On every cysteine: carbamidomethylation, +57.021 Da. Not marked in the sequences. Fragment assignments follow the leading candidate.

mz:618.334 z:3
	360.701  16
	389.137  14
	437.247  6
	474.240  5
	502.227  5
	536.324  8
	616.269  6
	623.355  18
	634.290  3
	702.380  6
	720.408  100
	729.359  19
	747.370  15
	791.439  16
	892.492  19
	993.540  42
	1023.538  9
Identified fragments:
ion	m/z
y3	437.247
y4	536.324
y5	623.355
y6	720.408
y6 2+	360.701
y7	791.439
y8	892.492
y9	993.540
b5	634.290
b6	747.370
b4-H2O	502.227
b5-H2O	616.269
b6-H2O	729.359
Matches:
- EYNLNLITTAPSVVYR (secure, 99%)
Calculated monoisotopic mass: 1851.9731 Da
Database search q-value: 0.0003
Protein: Translation factor GUF1 homolog, chloroplastic (At5g08650, Q9FNM5)
Residues: 439-454
Taxon: Arabidopsis thaliana
Residues the ladder does not order: E1-N5, V14-R16

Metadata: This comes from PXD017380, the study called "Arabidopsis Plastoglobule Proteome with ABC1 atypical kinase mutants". Sample from Arabidopsis thaliana. Recorded for this sample: strain: Col-0; time: 2.5 weeks growth; medium: soil, 16 hour photoperiod. For digestion, trypsin was used. Run on Q Exactive.